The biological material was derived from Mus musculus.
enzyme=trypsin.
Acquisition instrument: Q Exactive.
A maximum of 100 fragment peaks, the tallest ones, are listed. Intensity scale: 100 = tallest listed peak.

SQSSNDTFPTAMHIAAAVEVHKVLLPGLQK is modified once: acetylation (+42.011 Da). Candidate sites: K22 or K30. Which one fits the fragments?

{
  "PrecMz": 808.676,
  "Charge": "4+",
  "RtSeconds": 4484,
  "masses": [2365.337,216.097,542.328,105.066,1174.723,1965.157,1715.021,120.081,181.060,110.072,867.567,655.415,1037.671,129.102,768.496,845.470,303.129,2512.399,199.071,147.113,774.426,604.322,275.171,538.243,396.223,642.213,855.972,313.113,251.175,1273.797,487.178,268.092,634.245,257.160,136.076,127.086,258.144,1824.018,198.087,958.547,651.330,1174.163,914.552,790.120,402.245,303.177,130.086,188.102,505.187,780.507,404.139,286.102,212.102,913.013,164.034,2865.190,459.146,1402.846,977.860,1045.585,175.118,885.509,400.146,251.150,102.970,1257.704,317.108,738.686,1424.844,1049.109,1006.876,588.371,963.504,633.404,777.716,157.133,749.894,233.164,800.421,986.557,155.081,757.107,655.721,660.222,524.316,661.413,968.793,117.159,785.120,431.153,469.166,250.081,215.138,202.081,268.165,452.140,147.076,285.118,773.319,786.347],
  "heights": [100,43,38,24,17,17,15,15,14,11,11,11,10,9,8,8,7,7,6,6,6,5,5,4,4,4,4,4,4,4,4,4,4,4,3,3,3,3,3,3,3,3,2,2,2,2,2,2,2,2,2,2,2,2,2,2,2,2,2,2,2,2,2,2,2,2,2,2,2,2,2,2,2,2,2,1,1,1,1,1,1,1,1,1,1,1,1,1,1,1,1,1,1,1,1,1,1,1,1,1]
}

So it is K22: SQSSNDTFPTAMHIAAAVEVHK(+42.01)VLLPGLQK. The site that agrees with y5 at 542.328, y6 at 655.415 and y8 at 867.567 is K22 and not K30.

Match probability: 98%
Annotation:
110.072 H immonium
120.081 F immonium
127.086 PG-CO internal
129.102 y1-H2O
130.086 y1-NH3
147.113 y1
155.081 PG internal
188.102 a2
198.087 b2-H2O
199.071 b2-NH3
202.081 SN internal
216.097 b2
251.150 HI internal
257.160 y2-H2O
258.144 y2-NH3
268.165 LPG internal
275.171 y2
285.118 b3-H2O
286.102 b3-NH3
303.129 b3
317.108 SND internal
396.223 PGLQ internal
404.139 SSND internal
487.178 b5-NH3
538.243 PTAMH internal
542.328 y5
651.330 PTAMHI internal
655.415 y6
655.721 y18³⁺
768.496 y7
786.347 b15-NH3²⁺
867.567 y8
914.552 y17²⁺
1037.671 y9
1174.163 y22-H2O²⁺
1174.723 y10
1273.797 y11
1402.846 y12
1715.021 y16
1965.157 y18
2365.337 y22
2512.399 y23